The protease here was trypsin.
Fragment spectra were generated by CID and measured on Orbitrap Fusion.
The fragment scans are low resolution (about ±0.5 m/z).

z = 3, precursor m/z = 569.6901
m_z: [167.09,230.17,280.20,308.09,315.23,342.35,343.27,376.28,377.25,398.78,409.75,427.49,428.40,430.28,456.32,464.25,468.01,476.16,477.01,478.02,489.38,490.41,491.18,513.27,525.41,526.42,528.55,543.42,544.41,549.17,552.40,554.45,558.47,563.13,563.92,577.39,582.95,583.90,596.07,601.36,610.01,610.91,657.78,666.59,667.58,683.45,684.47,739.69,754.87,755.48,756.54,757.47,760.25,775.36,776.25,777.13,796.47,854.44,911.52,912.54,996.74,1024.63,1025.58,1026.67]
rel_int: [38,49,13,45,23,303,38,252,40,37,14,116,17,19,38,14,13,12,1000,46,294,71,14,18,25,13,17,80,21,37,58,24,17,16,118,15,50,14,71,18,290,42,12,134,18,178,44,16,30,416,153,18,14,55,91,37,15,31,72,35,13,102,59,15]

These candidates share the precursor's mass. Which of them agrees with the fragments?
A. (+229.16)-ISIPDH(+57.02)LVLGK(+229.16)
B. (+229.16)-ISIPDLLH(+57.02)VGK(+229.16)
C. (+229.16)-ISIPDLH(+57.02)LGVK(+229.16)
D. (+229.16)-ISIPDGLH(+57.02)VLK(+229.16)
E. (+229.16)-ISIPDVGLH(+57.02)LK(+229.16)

Answer: E
Matched b and y ions by option: 8 for A, 8 for B, 8 for C, 10 for D and 18 for E.

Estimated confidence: highly likely
Explained peaks: [(477.01, "y6^2"), (755.48, "b5"), (342.35, "y3^2"), (489.38, "y2"), (610.01, "b9^2"), (376.28, "y1"), (683.45, "y3"), (756.54, "b5 isotope"), (666.59, "b10^2"), (563.92, "prec-18^3"), (427.49, "y5^2"), (1024.63, "b8"), (543.42, "b3"), (911.52, "b7"), (490.41, "y2 isotope"), (1025.58, "b8 isotope"), (582.95, "y8^2"), (684.47, "y3 isotope"), (377.25, "y1 isotope"), (343.27, "b1"), (456.32, "b7^2"), (398.78, "y4^2"), (912.54, "b7 isotope"), (854.44, "b6"), (315.23, "a1"), (544.41, "b3 isotope")]